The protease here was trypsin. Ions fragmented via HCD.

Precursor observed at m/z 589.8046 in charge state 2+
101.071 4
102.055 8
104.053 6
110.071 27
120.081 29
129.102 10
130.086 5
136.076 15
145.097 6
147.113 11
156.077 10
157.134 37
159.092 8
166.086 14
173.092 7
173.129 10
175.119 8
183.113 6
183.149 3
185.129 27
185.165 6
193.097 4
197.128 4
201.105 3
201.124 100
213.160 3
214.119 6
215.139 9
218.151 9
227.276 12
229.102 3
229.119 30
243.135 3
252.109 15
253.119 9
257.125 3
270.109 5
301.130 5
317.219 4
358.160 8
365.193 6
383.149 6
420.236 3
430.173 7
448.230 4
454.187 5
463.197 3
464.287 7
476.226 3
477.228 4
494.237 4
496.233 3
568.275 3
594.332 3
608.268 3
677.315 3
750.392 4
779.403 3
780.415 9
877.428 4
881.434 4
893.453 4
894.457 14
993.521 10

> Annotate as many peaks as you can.
y1 +K = 147.113, y2 +A = 218.151, y6 = 750.392, y7 +M = 881.434, b2 +SL = 201.124, y1-H2O = 129.102, y1-NH3 = 130.086, b2-H2O = 183.113, a2 = 173.129, immonium Q = 101.071, immonium M = 104.053, immonium F = 120.081, immonium W = 159.092

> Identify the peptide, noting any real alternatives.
{"SLPMAFWQAK": 0.85}

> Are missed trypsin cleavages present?
Zero missed sites.

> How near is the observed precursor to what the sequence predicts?
From the calculated m/z, 589.8050, an error of -0.6 ppm follows.